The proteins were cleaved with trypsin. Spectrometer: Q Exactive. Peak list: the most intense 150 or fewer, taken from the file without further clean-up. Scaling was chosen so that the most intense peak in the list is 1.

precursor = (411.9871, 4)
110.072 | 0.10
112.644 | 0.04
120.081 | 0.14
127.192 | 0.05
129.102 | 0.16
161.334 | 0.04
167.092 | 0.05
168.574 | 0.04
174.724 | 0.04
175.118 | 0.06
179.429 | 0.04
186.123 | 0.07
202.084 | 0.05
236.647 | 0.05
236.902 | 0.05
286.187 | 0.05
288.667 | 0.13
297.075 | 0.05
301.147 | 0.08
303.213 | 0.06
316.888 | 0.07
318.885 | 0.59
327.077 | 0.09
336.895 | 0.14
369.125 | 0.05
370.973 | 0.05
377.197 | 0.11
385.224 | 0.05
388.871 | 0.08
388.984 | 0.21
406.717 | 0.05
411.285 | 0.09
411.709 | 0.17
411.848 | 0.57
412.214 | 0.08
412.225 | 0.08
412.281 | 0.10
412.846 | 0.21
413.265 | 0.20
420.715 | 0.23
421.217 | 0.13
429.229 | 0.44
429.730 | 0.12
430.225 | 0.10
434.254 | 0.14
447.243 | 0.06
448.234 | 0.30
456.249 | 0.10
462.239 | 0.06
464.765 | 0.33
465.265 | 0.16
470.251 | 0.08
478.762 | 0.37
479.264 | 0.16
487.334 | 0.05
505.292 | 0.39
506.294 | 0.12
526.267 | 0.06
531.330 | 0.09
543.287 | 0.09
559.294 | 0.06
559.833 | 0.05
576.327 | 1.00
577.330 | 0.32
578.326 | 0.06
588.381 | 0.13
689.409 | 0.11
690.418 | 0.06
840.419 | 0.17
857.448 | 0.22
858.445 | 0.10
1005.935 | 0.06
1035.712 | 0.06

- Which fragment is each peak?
  303.213 y2, 434.254 y3, 505.292 y4, 576.327 y5, 288.667 y5++, 689.409 y6, 543.287 b4, 857.448 b7, 429.229 b7++, 478.762 b8++, 129.102 y1-H2O, 286.187 y2-NH3, 559.294 y5-NH3, 526.267 b4-NH3, 840.419 b7-NH3, 420.715 b7-NH3++, 470.251 b8-NH3++, 202.084 internal-SN, 430.225 internal-AAMR, 421.217 b7-NH3++ isotope, 429.730 b7++ isotope, 479.264 b8++ isotope, 506.294 y4 isotope, 577.330 y5 isotope, 690.418 y6 isotope, 858.445 b7 isotope

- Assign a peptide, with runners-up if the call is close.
  KREELSNVLAAMRK (confidence 99%)

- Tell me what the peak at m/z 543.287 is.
  The signal at m/z 543.287 corresponds to b4, namely the first 4 residues (KREE), charge 1+.

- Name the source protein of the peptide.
  Large ribosomal subunit protein eL36 (RPL36, Q9Y3U8), residues 86 to 99.

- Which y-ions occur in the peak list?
  y2, y3, y4, y5 and y6.

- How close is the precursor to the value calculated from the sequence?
  m/z (calc) = 411.9858; error = +3.1 ppm.